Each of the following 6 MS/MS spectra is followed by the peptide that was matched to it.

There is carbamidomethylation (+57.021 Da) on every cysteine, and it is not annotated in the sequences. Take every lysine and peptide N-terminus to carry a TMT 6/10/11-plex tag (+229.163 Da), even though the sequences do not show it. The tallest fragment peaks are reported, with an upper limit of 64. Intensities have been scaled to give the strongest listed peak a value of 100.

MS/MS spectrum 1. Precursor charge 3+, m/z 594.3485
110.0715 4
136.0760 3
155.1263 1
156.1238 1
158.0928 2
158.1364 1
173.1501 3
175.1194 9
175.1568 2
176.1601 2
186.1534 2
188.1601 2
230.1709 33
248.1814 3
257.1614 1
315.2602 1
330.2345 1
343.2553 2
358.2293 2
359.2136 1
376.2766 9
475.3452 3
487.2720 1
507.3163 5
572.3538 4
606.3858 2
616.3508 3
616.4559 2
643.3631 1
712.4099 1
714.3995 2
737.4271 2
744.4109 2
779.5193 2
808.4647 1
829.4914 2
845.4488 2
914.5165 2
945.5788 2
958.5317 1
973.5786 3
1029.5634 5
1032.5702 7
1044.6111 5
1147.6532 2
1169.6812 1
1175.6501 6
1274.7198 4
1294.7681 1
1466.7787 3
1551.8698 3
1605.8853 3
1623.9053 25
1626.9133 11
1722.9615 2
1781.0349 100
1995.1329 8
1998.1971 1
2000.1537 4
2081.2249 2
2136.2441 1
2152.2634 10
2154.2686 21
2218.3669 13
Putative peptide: QEKEAMVMK
Certainty: 90%
PTMs: only the fixed ones; Residues whose order the peaks leave open: K3-E4
Assigned peaks:
110.0715 4 ?
136.0760 3 ?
155.1263 1 ?
156.1238 1 ?
158.0928 2 ?
158.1364 1 ?
173.1501 3 ?
175.1194 9 ?
175.1568 2 ?
176.1601 2 ?
186.1534 2 ?
188.1601 2 ?
230.1709 33 tag ion
248.1814 3 ?
257.1614 1 ?
315.2602 1 ?
330.2345 1 a1
343.2553 2 ?
358.2293 2 b1
359.2136 1 ?
376.2766 9 y1
475.3452 3 ?
487.2720 1 b2
507.3163 5 y2
572.3538 4 ?
606.3858 2 y3
616.3508 3 ?
616.4559 2 ?
643.3631 1 ?
712.4099 1 y8²⁺
714.3995 2 ?
737.4271 2 y4
744.4109 2 ?
779.5193 2 ?
808.4647 1 y5
829.4914 2 ?
845.4488 2 ?
914.5165 2 ?
945.5788 2 a4
958.5317 1 ?
973.5786 3 b4
1029.5634 5 ?
1032.5702 7 ?
1044.6111 5 b5
1147.6532 2 a6
1169.6812 1 ?
1175.6501 6 b6
1274.7198 4 b7
1294.7681 1 y7
1466.7787 3 ?
1551.8698 3 ?
1605.8853 3 ?
1623.9053 25 ?
1626.9133 11 ?
1722.9615 2 ?
1781.0349 100 prec
1995.1329 8 ?
1998.1971 1 ?
2000.1537 4 ?
2081.2249 2 ?
2136.2441 1 ?
2152.2634 10 ?
2154.2686 21 ?
2218.3669 13 ?

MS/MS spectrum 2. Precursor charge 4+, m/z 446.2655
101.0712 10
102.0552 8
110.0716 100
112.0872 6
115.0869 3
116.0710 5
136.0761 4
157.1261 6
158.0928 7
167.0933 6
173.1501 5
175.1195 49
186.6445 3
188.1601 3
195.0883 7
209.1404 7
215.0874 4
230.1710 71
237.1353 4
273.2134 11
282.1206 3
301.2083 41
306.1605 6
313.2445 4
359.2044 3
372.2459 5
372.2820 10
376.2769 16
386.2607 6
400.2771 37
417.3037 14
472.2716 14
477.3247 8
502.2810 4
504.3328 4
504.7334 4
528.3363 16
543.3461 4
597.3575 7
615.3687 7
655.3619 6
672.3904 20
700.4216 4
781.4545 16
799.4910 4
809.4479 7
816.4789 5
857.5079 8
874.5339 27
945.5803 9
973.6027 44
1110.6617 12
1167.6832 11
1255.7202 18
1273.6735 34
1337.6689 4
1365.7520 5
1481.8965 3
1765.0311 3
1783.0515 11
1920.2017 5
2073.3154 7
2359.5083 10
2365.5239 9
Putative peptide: AVQSGHVNLKDR
Certainty: 99%
PTMs: only the fixed ones; Residues whose order the peaks leave open: N8-D11
Assigned peaks:
101.0712 10 imm Q
102.0552 8 ?
110.0716 100 imm H
112.0872 6 imm R-NH3
115.0869 3 ?
116.0710 5 ?
136.0761 4 ?
157.1261 6 ?
158.0928 7 y1-NH3
167.0933 6 internal-GH-CO
173.1501 5 ?
175.1195 49 y1
186.6445 3 ?
188.1601 3 ?
195.0883 7 internal-GH
209.1404 7 internal-HV-CO
215.0874 4 ?
230.1710 71 tag ion
237.1353 4 internal-HV
273.2134 11 a1
282.1206 3 internal-SGH
301.2083 41 b1
306.1605 6 ?
313.2445 4 ?
359.2044 3 ?
372.2459 5 ?
372.2820 10 a2
376.2769 16 ?
386.2607 6 ?
400.2771 37 b2
417.3037 14 ?
472.2716 14 ?
477.3247 8 ?
502.2810 4 ?
504.3328 4 ?
504.7334 4 ?
528.3363 16 b3
543.3461 4 ?
597.3575 7 b4-H2O
615.3687 7 b4
655.3619 6 b5-NH3
672.3904 20 b5
700.4216 4 internal-NLKD
781.4545 16 a6
799.4910 4 ?
809.4479 7 b6
816.4789 5 ?
857.5079 8 y5-NH3
874.5339 27 y5
945.5803 9 ?
973.6027 44 y6
1110.6617 12 y7
1167.6832 11 y8
1255.7202 18 ?
1273.6735 34 ?
1337.6689 4 ?
1365.7520 5 y10-NH3
1481.8965 3 ?
1765.0311 3 ?
1783.0515 11 ?
1920.2017 5 ?
2073.3154 7 ?
2359.5083 10 ?
2365.5239 9 ?

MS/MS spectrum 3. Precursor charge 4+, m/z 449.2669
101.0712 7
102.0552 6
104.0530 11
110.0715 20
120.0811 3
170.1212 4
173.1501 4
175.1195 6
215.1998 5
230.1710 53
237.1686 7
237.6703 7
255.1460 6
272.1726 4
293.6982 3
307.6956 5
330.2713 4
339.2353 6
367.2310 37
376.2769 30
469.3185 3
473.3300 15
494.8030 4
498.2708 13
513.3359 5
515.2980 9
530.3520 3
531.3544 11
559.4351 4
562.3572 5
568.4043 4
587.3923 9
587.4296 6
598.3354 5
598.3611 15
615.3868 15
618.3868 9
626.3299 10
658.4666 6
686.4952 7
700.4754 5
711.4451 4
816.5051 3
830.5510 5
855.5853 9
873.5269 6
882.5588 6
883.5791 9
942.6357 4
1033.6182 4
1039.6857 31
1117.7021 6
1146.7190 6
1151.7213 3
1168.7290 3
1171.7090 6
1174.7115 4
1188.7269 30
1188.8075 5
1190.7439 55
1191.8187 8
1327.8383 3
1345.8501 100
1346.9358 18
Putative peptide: HMQEPLKVTPR
Certainty: 99%
PTMs: only the fixed ones; Residues whose order the peaks leave open: L6-T9
Assigned peaks:
101.0712 7 imm Q
102.0552 6 imm E
104.0530 11 imm M
110.0715 20 imm H
120.0811 3 ?
170.1212 4 ?
173.1501 4 ?
175.1195 6 y1
215.1998 5 ?
230.1710 53 tag ion
237.1686 7 ?
237.6703 7 ?
255.1460 6 y2-NH3
272.1726 4 y2
293.6982 3 ?
307.6956 5 ?
330.2713 4 ?
339.2353 6 a1
367.2310 37 b1
376.2769 30 ?
469.3185 3 ?
473.3300 15 ?
494.8030 4 ?
498.2708 13 b2
513.3359 5 ?
515.2980 9 ?
530.3520 3 ?
531.3544 11 ?
559.4351 4 ?
562.3572 5 ?
568.4043 4 internal-PLK
587.3923 9 ?
587.4296 6 ?
598.3354 5 a3
598.3611 15 ?
615.3868 15 ?
618.3868 9 ?
626.3299 10 b3
658.4666 6 ?
686.4952 7 ?
700.4754 5 ?
711.4451 4 ?
816.5051 3 ?
830.5510 5 ?
855.5853 9 ?
873.5269 6 ?
882.5588 6 ?
883.5791 9 ?
942.6357 4 y6
1033.6182 4 ?
1039.6857 31 y7
1117.7021 6 ?
1146.7190 6 ?
1151.7213 3 ?
1168.7290 3 y8
1171.7090 6 ?
1174.7115 4 ?
1188.7269 30 ?
1188.8075 5 ?
1190.7439 55 ?
1191.8187 8 ?
1327.8383 3 ?
1345.8501 100 ?
1346.9358 18 ?

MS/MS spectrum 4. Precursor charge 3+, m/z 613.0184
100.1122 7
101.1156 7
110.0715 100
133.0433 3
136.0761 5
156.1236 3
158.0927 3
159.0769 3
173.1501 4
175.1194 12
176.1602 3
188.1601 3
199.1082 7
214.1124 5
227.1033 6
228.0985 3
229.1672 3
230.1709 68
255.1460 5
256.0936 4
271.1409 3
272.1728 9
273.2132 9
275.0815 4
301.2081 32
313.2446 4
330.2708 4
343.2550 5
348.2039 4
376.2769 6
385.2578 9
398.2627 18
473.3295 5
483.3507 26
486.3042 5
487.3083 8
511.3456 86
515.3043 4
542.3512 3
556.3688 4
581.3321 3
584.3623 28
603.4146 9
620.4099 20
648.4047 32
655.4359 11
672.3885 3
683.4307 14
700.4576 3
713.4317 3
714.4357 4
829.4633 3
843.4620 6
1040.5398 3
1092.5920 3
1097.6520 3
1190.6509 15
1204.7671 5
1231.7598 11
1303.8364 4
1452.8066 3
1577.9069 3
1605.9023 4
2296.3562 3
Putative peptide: APLHPEKVCNTI
Certainty: 99%
PTMs: only the fixed ones; Residues whose order the peaks leave open: E6-K7, V8-I12
Assigned peaks:
100.1122 7 ?
101.1156 7 ?
110.0715 100 imm H
133.0433 3 imm C(cam)
136.0761 5 ?
156.1236 3 ?
158.0927 3 ?
159.0769 3 ?
173.1501 4 ?
175.1194 12 ?
176.1602 3 ?
188.1601 3 ?
199.1082 7 internal-PE-CO
214.1124 5 ?
227.1033 6 internal-PE
228.0985 3 ?
229.1672 3 ?
230.1709 68 tag ion
255.1460 5 ?
256.0936 4 ?
271.1409 3 ?
272.1728 9 ?
273.2132 9 a1
275.0815 4 internal-CN
301.2081 32 b1
313.2446 4 ?
330.2708 4 ?
343.2550 5 ?
348.2039 4 internal-PLH
376.2769 6 ?
385.2578 9 ?
398.2627 18 b2
473.3295 5 ?
483.3507 26 a3
486.3042 5 ?
487.3083 8 internal-EK
511.3456 86 b3
515.3043 4 ?
542.3512 3 ?
556.3688 4 ?
581.3321 3 ?
584.3623 28 internal-PEK
603.4146 9 ?
620.4099 20 a4
648.4047 32 b4
655.4359 11 ?
672.3885 3 ?
683.4307 14 internal-PEKV
700.4576 3 ?
713.4317 3 ?
714.4357 4 ?
829.4633 3 ?
843.4620 6 internal-PEKVC
1040.5398 3 ?
1092.5920 3 y7
1097.6520 3 ?
1190.6509 15 ?
1204.7671 5 ?
1231.7598 11 b7
1303.8364 4 ?
1452.8066 3 ?
1577.9069 3 ?
1605.9023 4 ?
2296.3562 3 ?

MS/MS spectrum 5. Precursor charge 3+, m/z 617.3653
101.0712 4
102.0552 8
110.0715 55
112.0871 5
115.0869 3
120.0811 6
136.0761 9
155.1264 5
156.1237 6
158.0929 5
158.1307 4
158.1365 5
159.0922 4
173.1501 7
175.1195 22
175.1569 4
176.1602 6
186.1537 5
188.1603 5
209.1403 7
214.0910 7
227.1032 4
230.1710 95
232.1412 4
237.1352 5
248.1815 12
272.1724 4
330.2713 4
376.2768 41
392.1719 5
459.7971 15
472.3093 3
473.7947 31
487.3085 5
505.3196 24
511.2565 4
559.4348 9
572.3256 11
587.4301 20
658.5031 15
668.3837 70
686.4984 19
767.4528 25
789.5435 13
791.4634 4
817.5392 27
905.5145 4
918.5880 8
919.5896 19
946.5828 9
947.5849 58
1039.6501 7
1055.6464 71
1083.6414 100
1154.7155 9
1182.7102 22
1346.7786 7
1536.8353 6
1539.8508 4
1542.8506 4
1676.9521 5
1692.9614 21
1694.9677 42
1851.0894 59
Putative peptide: KVMEHVYEK
Certainty: 99%
PTMs: only the fixed ones; Residues whose order the peaks leave open: none
Assigned peaks:
101.0712 4 ?
102.0552 8 imm E
110.0715 55 imm H
112.0871 5 ?
115.0869 3 ?
120.0811 6 ?
136.0761 9 imm Y
155.1264 5 ?
156.1237 6 ?
158.0929 5 ?
158.1307 4 ?
158.1365 5 ?
159.0922 4 ?
173.1501 7 ?
175.1195 22 ?
175.1569 4 ?
176.1602 6 ?
186.1537 5 ?
188.1603 5 ?
209.1403 7 internal-HV-CO
214.0910 7 ?
227.1032 4 ?
230.1710 95 tag ion
232.1412 4 ?
237.1352 5 internal-HV
248.1815 12 ?
272.1724 4 ?
330.2713 4 ?
376.2768 41 y1
392.1719 5 ?
459.7971 15 ?
472.3093 3 ?
473.7947 31 b4²⁺
487.3085 5 y2-H2O
505.3196 24 y2
511.2565 4 ?
559.4348 9 a1
572.3256 11 ?
587.4301 20 b1
658.5031 15 a2
668.3837 70 y3
686.4984 19 b2
767.4528 25 y4
789.5435 13 a3
791.4634 4 ?
817.5392 27 b3
905.5145 4 ?
918.5880 8 a4
919.5896 19 ?
946.5828 9 b4
947.5849 58 ?
1039.6501 7 ?
1055.6464 71 a5
1083.6414 100 b5
1154.7155 9 a6
1182.7102 22 b6
1346.7786 7 ?
1536.8353 6 ?
1539.8508 4 ?
1542.8506 4 ?
1676.9521 5 ?
1692.9614 21 ?
1694.9677 42 ?
1851.0894 59 ?

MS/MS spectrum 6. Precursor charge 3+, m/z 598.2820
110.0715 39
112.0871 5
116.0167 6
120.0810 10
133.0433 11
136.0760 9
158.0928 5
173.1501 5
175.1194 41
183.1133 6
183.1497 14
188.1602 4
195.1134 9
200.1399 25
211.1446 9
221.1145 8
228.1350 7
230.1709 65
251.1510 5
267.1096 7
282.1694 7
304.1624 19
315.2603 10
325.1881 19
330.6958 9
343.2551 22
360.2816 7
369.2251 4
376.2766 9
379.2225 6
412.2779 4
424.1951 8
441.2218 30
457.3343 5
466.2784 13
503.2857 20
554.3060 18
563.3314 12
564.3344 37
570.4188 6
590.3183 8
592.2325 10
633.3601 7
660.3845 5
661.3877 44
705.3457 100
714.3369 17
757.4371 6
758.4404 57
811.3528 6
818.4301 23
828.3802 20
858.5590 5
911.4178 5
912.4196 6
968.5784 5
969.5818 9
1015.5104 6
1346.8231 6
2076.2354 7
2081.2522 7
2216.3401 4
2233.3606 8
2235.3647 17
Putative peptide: LCSDLM[Oxidation]NCLHER
Certainty: 99%
PTMs: oxidation on M6; Residues whose order the peaks leave open: none
Assigned peaks:
110.0715 39 imm H
112.0871 5 imm R-NH3
116.0167 6 ?
120.0810 10 ?
133.0433 11 imm C(cam)
136.0760 9 ?
158.0928 5 y1-NH3
173.1501 5 ?
175.1194 41 y1
183.1133 6 ?
183.1497 14 ?
188.1602 4 ?
195.1134 9 ?
200.1399 25 ?
211.1446 9 ?
221.1145 8 y3²⁺
228.1350 7 ?
230.1709 65 tag ion
251.1510 5 internal-LH
267.1096 7 internal-HE
282.1694 7 ?
304.1624 19 y2
315.2603 10 a1
325.1881 19 ?
330.6958 9 ?
343.2551 22 b1
360.2816 7 ?
369.2251 4 ?
376.2766 9 ?
379.2225 6 ?
412.2779 4 ?
424.1951 8 y3-NH3
441.2218 30 y3
457.3343 5 ?
466.2784 13 ?
503.2857 20 b2
554.3060 18 y4
563.3314 12 ?
564.3344 37 ?
570.4188 6 ?
590.3183 8 b3
592.2325 10 ?
633.3601 7 ?
660.3845 5 ?
661.3877 44 ?
705.3457 100 b4
714.3369 17 y5
757.4371 6 ?
758.4404 57 ?
811.3528 6 y6-NH3
818.4301 23 b5
828.3802 20 y6
858.5590 5 ?
911.4178 5 y7-CH4SO
912.4196 6 ?
968.5784 5 ?
969.5818 9 ?
1015.5104 6 b7-CH4SO
1346.8231 6 ?
2076.2354 7 ?
2081.2522 7 ?
2216.3401 4 ?
2233.3606 8 ?
2235.3647 17 ?

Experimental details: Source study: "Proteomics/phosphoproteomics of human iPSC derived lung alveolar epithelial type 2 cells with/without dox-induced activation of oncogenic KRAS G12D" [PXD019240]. In terms of species, the sample is from Homo sapiens. Proteins were proteolysed with trypsin. What were the spectra measured on? Q Exactive HF-X. Where isotope peaks gave a fragment's charge, it was converted to its singly charged m/z.